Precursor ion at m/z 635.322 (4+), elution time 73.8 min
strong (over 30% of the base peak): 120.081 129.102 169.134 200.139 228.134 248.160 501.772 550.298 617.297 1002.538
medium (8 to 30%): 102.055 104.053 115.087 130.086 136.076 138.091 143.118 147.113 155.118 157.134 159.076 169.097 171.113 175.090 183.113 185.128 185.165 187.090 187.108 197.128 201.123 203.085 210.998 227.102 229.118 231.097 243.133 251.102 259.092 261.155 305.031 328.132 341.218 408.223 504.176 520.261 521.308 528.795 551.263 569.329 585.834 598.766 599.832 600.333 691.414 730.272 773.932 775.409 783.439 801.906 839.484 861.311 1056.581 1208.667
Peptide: MAGEDPEMIEVKPGYTVGLLFNK
Match probability: 0.90
Elemental formula: C114H180N26O35S2 | Monoisotopic mass: 2537.2546 Da | Share of listed intensity explained: 30% | Precursor neutral mass: 2537.259 Da
Annotated peaks:
m/z 147.113: y1
m/z 261.155: y2
m/z 408.223: y3
m/z 521.308: y4
m/z 691.414: y6
m/z 1208.667: y11
m/z 839.484: y15++
m/z 203.085: b2
m/z 504.176: b5
m/z 730.272: b7
m/z 861.311: b8
m/z 129.102: y1-H2O
m/z 130.086: y1-NH3
m/z 773.932: y14-H2O++
m/z 175.090: a2
m/z 102.055: imm E
m/z 104.053: imm M
m/z 120.081: imm F
m/z 136.076: imm Y

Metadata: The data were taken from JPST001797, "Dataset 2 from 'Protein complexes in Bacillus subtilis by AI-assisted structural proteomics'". Organism of origin: Bacillus subtilis subsp. subtilis str. 168. Whole-cell crosslinking mass spectrometry maps protein-protein interactions in Bacillus subtilis. Cells were crosslinked in suspension with the cleavable crosslinker DSSO, lysed, and this dataset covers the cell debris (insoluble) proteome, digested, enriched and fractionated by strong cation exchange and peptide size exclusion chromatography. Interactions were used to validate AlphaFold-Multimer structural models. Digestion was done with trypsin. The instrument used was Q Exactive HF.